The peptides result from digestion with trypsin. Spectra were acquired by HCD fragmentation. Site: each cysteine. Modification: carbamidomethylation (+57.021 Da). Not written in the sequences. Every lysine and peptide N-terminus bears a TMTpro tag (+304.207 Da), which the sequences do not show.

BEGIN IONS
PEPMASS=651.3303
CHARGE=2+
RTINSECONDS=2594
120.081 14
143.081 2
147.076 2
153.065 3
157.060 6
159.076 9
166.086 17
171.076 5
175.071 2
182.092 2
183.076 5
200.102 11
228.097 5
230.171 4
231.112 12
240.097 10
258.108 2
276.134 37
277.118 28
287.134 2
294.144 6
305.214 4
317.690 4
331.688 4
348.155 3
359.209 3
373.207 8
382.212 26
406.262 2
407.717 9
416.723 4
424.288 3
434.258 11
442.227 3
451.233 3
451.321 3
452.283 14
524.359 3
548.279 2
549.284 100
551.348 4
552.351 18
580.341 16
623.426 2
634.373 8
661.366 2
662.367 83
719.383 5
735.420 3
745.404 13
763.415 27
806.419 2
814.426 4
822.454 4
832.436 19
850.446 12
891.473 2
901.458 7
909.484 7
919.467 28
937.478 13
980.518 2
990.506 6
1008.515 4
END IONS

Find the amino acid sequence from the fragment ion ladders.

Precursor: m/z 651.3303; charge: 2+; neutral mass: 1300.646 Da.

b ions, from the N-terminus, starting at a proton (1.007):
b1 434.258: +433.251 = E with the terminal +304.21
b2 549.284: +115.026 = D
b3 662.367: +113.083 = L/I
b4 763.415: +101.048 = T
b5 850.446: +87.031 = S
b6 937.478: +87.032 = S
b7 1008.515: +71.037 = A
Mass difference, last b ion to MH+ minus H2O: 275.13 = perhaps F + Q (order unknown)

These singly charged ions give only part of the sequence: EDLTSSA<275.13>. Read L as L or I.

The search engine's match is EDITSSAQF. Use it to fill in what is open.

The gap of 275.13 is QF, calculated 275.127.
Whole peptide: calculated 1300.647 Da, measured 1300.646.

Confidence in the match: almost certain
Assignments:
mz,ion
120.081,Imm-F
147.076,int(SS-CO)
157.060,int(SS-H2O)
159.076,int(SA)
166.086,y1
175.071,int(SS)
200.102,int(AQ)
276.134,y2-H2O
277.118,y2-NH3
287.134,int(SAQ)
294.144,y2
305.214,cleaved tag
348.155,y3-NH3
406.262,a1
434.258,b1
549.284,b2
634.373,a3
662.367,b3
735.420,a4
745.404,b4-H2O
763.415,b4
822.454,a5
832.436,b5-H2O
850.446,b5
909.484,a6
919.467,b6-H2O
937.478,b6
980.518,a7
990.506,b7-H2O
1008.515,b7